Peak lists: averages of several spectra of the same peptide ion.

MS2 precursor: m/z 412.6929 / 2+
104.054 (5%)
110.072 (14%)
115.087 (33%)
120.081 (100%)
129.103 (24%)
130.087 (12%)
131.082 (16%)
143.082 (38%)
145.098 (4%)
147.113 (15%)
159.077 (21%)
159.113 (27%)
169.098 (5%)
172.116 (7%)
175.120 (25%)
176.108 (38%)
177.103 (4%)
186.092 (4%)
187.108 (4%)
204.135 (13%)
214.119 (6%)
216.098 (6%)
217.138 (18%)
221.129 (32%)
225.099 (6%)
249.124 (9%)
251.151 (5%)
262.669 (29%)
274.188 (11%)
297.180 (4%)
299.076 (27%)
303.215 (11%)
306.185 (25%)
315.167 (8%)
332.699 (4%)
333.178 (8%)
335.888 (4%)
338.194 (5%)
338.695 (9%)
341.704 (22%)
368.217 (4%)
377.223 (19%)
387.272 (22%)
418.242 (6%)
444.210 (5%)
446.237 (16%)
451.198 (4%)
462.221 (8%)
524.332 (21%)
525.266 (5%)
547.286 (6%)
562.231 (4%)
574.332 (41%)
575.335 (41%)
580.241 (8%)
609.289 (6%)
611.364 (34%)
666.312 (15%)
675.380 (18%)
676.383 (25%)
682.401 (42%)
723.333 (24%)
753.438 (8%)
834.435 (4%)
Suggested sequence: TGGFEEGK
Confidence: very high, 99%
Competing matches: none close
Residues whose order the peaks leave open: none
Fragment assignments:
120.08	imm F
129.10	y_1-H2O
130.09	y_1-NH3
131.08	a_2
147.11	y_1
159.08	b_2
187.11	y_2-NH3
204.14	y_2
216.10	b_3
315.17	y_3-H2O
333.18	y_3
444.21	y_4-H2O
462.22	y_4
609.29	y_5
666.31	y_6
723.33	y_7

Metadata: The analysed material came from Escherichia coli. Fragmentation technique: HCD.